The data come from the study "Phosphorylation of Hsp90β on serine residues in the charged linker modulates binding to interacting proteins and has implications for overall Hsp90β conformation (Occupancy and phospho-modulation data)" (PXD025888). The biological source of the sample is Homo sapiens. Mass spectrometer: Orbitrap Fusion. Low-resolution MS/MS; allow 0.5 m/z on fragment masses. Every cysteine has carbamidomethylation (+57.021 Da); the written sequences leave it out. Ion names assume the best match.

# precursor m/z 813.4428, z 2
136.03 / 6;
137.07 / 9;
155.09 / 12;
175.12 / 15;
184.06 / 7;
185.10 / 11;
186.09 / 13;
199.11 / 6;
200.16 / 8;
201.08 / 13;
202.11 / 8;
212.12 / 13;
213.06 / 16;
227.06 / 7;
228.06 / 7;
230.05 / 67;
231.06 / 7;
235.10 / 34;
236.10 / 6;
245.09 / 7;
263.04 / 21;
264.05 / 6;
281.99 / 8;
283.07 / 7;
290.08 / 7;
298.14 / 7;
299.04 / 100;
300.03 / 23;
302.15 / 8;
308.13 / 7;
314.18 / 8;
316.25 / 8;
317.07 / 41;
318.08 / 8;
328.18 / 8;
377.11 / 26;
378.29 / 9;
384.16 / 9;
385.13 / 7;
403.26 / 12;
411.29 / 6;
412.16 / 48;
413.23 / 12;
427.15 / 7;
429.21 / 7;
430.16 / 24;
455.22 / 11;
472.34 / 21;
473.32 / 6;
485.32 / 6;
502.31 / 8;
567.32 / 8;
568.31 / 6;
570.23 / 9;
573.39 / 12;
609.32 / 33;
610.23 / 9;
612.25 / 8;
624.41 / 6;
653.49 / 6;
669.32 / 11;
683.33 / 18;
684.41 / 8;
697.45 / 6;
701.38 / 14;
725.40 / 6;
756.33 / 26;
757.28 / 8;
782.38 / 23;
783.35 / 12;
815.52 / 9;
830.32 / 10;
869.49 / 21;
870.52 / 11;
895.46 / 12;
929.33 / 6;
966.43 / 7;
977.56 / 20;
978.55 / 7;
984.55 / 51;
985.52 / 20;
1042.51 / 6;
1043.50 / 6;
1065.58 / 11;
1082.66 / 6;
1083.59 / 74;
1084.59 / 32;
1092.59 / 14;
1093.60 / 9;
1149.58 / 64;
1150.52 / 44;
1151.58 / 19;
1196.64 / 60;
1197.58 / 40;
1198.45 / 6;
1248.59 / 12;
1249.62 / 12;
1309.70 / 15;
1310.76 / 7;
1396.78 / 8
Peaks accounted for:
ion	m/z
y1-18	137.07
y1	155.09
b2-18	212.12
b2-17	213.06
b2	230.05
b3-18	299.04
y2	302.15
b3	317.07
b4-18	412.16
b4	430.16
y4-17	455.22
y4	472.34
y4 isotope	473.32
y5	609.32
y5 isotope	610.23
b6-18	624.41
y6	756.33
y7	869.49
y8-18	966.43
y8	984.55
y8 isotope	985.52
y9-18	1065.58
y9	1083.59
y9 isotope	1084.59
y10	1196.64
y10 isotope	1197.58
y11	1309.70
y11 isotope	1310.76
y12	1396.78
Leading candidate: NDSIIVDIFHGLFK(+8.01)
Chance of being right: 0.99
Elemental formula: C70[13C]6H116N16[15N]2O21 | Precursor mass error: +0.4 ppm | Matched intensity: 50% | Backbone bonds with an ion: 11 of 13 | Protein match: Ubiquitin carboxyl-terminal hydrolase 15 (USP15, Q9Y4E8) | Location: 430-443 | Species: Homo sapiens